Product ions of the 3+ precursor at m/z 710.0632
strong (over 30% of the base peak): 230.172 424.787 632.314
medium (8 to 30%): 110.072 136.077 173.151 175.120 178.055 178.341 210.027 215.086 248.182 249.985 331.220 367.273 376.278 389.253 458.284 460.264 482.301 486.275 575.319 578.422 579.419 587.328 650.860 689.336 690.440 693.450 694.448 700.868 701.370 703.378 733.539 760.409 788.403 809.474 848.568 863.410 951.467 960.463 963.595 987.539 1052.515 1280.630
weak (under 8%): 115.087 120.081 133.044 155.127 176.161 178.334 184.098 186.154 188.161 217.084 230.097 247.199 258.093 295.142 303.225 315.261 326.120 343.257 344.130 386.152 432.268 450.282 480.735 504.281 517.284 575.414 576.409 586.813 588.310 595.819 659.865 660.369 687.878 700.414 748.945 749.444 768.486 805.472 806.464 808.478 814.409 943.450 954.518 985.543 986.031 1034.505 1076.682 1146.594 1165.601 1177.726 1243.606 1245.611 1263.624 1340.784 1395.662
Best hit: (tmt)-TEGDGVYTLN(deam)DK(tmt)K(tmt)
Confidence: 99%
Modifications: a TMT 6/10/11-plex tag on the N-terminus, deamidation on N10, a TMT 6/10/11-plex tag on K12 and a TMT 6/10/11-plex tag on K13
Chemical formula: C85[13C]12H157N18[15N]3O31
Theoretical neutral mass: 2127.1668 Da
Explained intensity: 45%
Backbone bonds with an ion: 12 of 12
Stretches of unproven order: none
Ion assignments:
230.172: intact tag
424.787: y3^2
632.314: b4
367.273: y2^2
376.278: y1
689.336: b5
788.403: b6
136.077: Y immonium
482.301: y4^2
963.595: y4
951.467: b7
760.409: a6
733.539: y2
460.264: b2
1280.630: b10
848.568: y3
331.220: b1
1052.515: b8
1034.505: b8-H2O
1395.662: b11
303.225: a1
1165.601: b9
1076.682: y5
1177.726: y6
517.284: b3
806.464: y10^2
432.268: a2
1340.784: y7
749.444: y9^2 iso1
748.945: y9^2

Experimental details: Organisms in this study: Homo sapiens and Rattus norvegicus. Digestion: trypsin. Fragmentation was carried out by HCD, with Orbitrap Fusion Lumos as the instrument.